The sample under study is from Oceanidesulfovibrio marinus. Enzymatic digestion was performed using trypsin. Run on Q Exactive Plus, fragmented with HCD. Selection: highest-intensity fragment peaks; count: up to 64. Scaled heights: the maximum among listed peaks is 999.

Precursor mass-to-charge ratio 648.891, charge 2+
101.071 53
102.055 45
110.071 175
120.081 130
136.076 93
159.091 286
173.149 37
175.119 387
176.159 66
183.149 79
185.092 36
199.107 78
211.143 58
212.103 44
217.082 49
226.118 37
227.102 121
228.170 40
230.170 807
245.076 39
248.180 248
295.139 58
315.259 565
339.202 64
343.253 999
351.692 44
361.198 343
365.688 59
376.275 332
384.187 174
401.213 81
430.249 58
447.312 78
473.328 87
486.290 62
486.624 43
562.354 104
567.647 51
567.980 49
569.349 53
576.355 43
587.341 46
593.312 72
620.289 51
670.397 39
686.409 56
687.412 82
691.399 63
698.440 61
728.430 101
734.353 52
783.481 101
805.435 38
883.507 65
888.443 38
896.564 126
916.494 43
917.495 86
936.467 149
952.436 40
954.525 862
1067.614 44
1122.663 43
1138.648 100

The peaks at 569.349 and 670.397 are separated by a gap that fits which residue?
The step is 101.048; threonine (T) has residue mass 101.048 and matches it.

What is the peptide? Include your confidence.
[+229.1629]-IPETLLPER (98%)

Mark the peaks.
175.12,y1
401.21,y3
728.43,y6
954.53,y8
343.25,b1
569.35,b3
670.40,b4
783.48,b5
896.56,b6
1122.66,b8
384.19,y3-NH3
315.26,a1
183.15,int(LP-CO)
199.11,int(PE-CO)
211.14,int(LP)
227.10,int(PE)
102.06,imm E
230.17,whole tag
Likely interfering peptide: [+229.1629]-LPM[+15.9949]VPLQPENEAK[+229.1629] (3+), giving y1 376.28, y2 447.31, y3 576.36, b3 587.34, b4 686.41, y6 916.49